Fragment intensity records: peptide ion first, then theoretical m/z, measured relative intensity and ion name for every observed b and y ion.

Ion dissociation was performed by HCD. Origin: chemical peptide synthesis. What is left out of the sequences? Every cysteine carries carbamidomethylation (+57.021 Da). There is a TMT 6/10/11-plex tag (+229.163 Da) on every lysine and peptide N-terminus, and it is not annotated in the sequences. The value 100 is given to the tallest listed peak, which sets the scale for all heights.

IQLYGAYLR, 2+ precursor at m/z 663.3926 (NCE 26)
MZ 175.119, intensity 88, id y1
MZ 288.203, intensity 5, id y2
MZ 343.254, intensity 74, id b1
MZ 451.266, intensity 4, id y3
MZ 471.313, intensity 29, id b2
MZ 579.325, intensity 12, id y5
MZ 584.397, intensity 26, id b3
MZ 742.388, intensity 26, id y6
MZ 747.460, intensity 22, id b4
MZ 804.482, intensity 18, id b5
MZ 855.472, intensity 29, id y7
MZ 875.519, intensity 56, id b6
MZ 983.531, intensity 100, id y8
MZ 1038.582, intensity 64, id b7
MZ 1151.666, intensity 58, id b8

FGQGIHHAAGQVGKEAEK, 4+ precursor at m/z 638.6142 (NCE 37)
MZ 376.276, intensity 14, id y1
MZ 435.245, intensity 24, id b6(2+)
MZ 503.775, intensity 32, id b7(2+)
MZ 505.318, intensity 4, id y2
MZ 539.293, intensity 34, id b8(2+)
MZ 560.342, intensity 18, id y6(2+)
MZ 561.658, intensity 50, id y12(3+)
MZ 562.319, intensity 20, id b3
MZ 574.812, intensity 14, id b9(2+)
MZ 576.355, intensity 8, id y3
MZ 603.323, intensity 6, id b10(2+)
MZ 607.344, intensity 12, id y13(3+)
MZ 609.877, intensity 14, id y7(2+)
MZ 619.340, intensity 28, id b4
MZ 667.352, intensity 8, id b11(2+)
MZ 673.906, intensity 10, id y8(2+)
MZ 702.417, intensity 48, id y9(2+)
MZ 725.739, intensity 4, id y17(3+)
MZ 732.424, intensity 52, id b5
MZ 737.935, intensity 88, id y10(2+)
MZ 773.454, intensity 100, id y11(2+)
MZ 841.983, intensity 26, id y12(2+)
MZ 869.483, intensity 52, id b6

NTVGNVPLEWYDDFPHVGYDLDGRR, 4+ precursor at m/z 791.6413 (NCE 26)
MZ 175.119, intensity 3, id y1
MZ 194.624, intensity 2, id y3(2+)
MZ 308.680, intensity 3, id y5(2+)
MZ 388.242, intensity 8, id y3
MZ 445.261, intensity 5, id b2
MZ 476.236, intensity 3, id y8(2+)
MZ 544.329, intensity 12, id b3
MZ 601.351, intensity 10, id b4
MZ 608.948, intensity 2, id y15(3+)
MZ 616.353, intensity 2, id y5
MZ 642.826, intensity 10, id y11(2+)
MZ 670.975, intensity 3, id y16(3+)
MZ 715.394, intensity 81, id b5
MZ 731.379, intensity 2, id y6
MZ 773.873, intensity 12, id y13(2+)
MZ 784.034, intensity 61, id y19(3+)
MZ 814.462, intensity 100, id b6
MZ 831.387, intensity 29, id y14(2+)
MZ 912.919, intensity 43, id y15(2+)
MZ 1005.958, intensity 34, id y16(2+)
MZ 1024.599, intensity 4, id b8
MZ 1070.480, intensity 19, id y17(2+)
MZ 1127.022, intensity 10, id y18(2+)
MZ 1153.641, intensity 12, id b9
MZ 1175.548, intensity 42, id y19(2+)

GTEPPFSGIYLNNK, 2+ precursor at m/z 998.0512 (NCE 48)
MZ 287.192, intensity 79, id b1
MZ 376.276, intensity 36, id y1
MZ 388.239, intensity 96, id b2
MZ 490.319, intensity 26, id y2
MZ 517.282, intensity 100, id b3
MZ 604.362, intensity 20, id y3
MZ 614.335, intensity 30, id b4
MZ 711.387, intensity 1, id b5
MZ 717.446, intensity 10, id y4
MZ 858.456, intensity 4, id b6
MZ 880.509, intensity 7, id y5
MZ 945.488, intensity 3, id b7
MZ 1002.509, intensity 10, id b8
MZ 1050.615, intensity 3, id y7
MZ 1115.593, intensity 1, id b9
MZ 1137.646, intensity 2, id y8

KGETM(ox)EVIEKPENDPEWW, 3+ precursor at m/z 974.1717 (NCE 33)
MZ 205.097, intensity 26, id y1
MZ 294.218, intensity 5, id b1(2+)
MZ 387.250, intensity 25, id b3(2+)
MZ 391.176, intensity 88, id y2
MZ 437.774, intensity 16, id b4(2+)
MZ 511.291, intensity 12, id b5(2+)
MZ 575.813, intensity 81, id b6(2+)
MZ 587.428, intensity 30, id b1
MZ 617.272, intensity 51, id y4
MZ 625.347, intensity 95, id b7(2+)
MZ 644.450, intensity 4, id b2
MZ 681.889, intensity 42, id b8(2+)
MZ 732.299, intensity 4, id y5
MZ 746.410, intensity 26, id b9(2+)
MZ 773.492, intensity 14, id b3
MZ 874.540, intensity 7, id b4
MZ 925.039, intensity 100, id b10(2+)
MZ 1038.087, intensity 11, id b12(2+)
MZ 1072.437, intensity 23, id y8
MZ 1095.108, intensity 14, id b13(2+)
MZ 1150.618, intensity 7, id b6
MZ 1152.622, intensity 51, id b14(2+)
MZ 1249.686, intensity 7, id b7
MZ 1265.669, intensity 35, id b16(2+)
MZ 1358.709, intensity 4, id b17(2+)
MZ 1362.770, intensity 5, id b8
MZ 1429.695, intensity 7, id y9
MZ 1491.813, intensity 5, id b9
MZ 1558.738, intensity 5, id y10
MZ 1671.822, intensity 4, id y11

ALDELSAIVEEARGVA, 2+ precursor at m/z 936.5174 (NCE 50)
MZ 189.123, intensity 2, id y2
MZ 246.145, intensity 2, id y3
MZ 301.207, intensity 93, id b1
MZ 402.246, intensity 21, id y4
MZ 414.291, intensity 25, id b2
MZ 473.283, intensity 27, id y5
MZ 529.318, intensity 100, id b3
MZ 602.326, intensity 9, id y6
MZ 658.361, intensity 66, id b4
MZ 731.368, intensity 2, id y7
MZ 771.445, intensity 22, id b5
MZ 858.477, intensity 26, id b6
MZ 929.514, intensity 16, id b7
MZ 943.521, intensity 2, id y9
MZ 1014.558, intensity 1, id y10
MZ 1042.598, intensity 3, id b8
MZ 1101.590, intensity 2, id y11
MZ 1214.674, intensity 1, id y12
MZ 1343.717, intensity 1, id y13

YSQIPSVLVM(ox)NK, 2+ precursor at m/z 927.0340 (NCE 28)
MZ 376.276, intensity 4, id y1
MZ 393.234, intensity 16, id b1
MZ 480.266, intensity 8, id b2
MZ 490.319, intensity 7, id y2
MZ 566.833, intensity 4, id y8(2+)
MZ 608.324, intensity 34, id b3
MZ 637.354, intensity 8, id y3
MZ 721.408, intensity 100, id b4
MZ 736.422, intensity 6, id y4
MZ 849.507, intensity 12, id y5
MZ 905.493, intensity 4, id b6
MZ 1004.561, intensity 11, id b7
MZ 1035.607, intensity 3, id y7
MZ 1117.646, intensity 5, id b8
MZ 1132.660, intensity 65, id y8
MZ 1216.714, intensity 9, id b9
MZ 1245.744, intensity 9, id y9
MZ 1460.834, intensity 8, id y11

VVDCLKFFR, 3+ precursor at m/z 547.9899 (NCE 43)
MZ 175.119, intensity 94, id y1
MZ 322.187, intensity 15, id y2
MZ 329.239, intensity 59, id b1
MZ 413.760, intensity 4, id y4(2+)
MZ 428.307, intensity 29, id b2
MZ 469.256, intensity 16, id y3
MZ 470.303, intensity 3, id y5(2+)
MZ 543.334, intensity 100, id b3
MZ 550.318, intensity 80, id y6(2+)
MZ 587.357, intensity 72, id b6(2+)
MZ 607.831, intensity 10, id y7(2+)
MZ 657.366, intensity 27, id y8(2+)
MZ 660.891, intensity 18, id b7(2+)
MZ 703.365, intensity 34, id b4
MZ 734.425, intensity 18, id b8(2+)
MZ 816.449, intensity 12, id b5
MZ 826.514, intensity 5, id y4
MZ 939.598, intensity 2, id y5
MZ 1099.628, intensity 3, id y6
MZ 1214.655, intensity 6, id y7
MZ 1313.724, intensity 10, id y8